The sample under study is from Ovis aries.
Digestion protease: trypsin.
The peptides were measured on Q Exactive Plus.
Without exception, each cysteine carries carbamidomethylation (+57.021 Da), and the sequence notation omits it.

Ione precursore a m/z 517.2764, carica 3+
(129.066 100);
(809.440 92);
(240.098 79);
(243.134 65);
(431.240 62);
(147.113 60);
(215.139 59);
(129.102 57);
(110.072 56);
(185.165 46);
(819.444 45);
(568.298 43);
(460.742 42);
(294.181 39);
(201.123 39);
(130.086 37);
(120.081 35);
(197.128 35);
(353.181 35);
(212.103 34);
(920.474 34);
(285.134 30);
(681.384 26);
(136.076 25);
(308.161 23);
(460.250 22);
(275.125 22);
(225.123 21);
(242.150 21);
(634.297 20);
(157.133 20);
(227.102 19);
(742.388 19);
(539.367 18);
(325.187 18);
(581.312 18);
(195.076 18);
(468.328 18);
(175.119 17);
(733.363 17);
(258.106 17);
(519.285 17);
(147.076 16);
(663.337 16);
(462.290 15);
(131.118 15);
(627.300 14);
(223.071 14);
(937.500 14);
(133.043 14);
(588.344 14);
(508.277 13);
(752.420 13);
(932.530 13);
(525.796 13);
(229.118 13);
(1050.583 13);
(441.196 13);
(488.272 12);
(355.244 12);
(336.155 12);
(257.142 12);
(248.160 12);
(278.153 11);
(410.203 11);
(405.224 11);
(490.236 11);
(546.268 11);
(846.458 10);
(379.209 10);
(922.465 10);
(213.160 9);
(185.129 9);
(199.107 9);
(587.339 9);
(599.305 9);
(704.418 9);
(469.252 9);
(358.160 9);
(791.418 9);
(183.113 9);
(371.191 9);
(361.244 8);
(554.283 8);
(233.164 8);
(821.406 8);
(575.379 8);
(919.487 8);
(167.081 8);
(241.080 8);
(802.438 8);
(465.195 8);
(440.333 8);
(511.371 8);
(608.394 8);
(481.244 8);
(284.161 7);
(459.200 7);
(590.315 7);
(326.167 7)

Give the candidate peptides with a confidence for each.
EQLELQGALHHFK
Reliability: confident

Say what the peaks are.
147.11 y1
294.18 y2
431.24 y3
568.30 y4
681.38 y5
752.42 y6
809.44 y7
405.22 y7^2
937.50 y8
469.25 y8^2
1050.58 y9
525.80 y9^2
590.32 y10^2
258.11 b2
371.19 b3
129.10 y1-H2O
130.09 y1-NH3
920.47 y8-NH3
460.74 y8-NH3^2
581.31 y10-H2O^2
240.10 b2-H2O
241.08 b2-NH3
353.18 b3-H2O
242.15 int. GAL
379.21 int. GALH
110.07 immonium H
120.08 immonium F
Looks chimeric with: RVVIACEGNPEVPVHFDK (4+), giving b3 355.24, b4 468.33, b5 539.37, y4 546.27, y6 742.39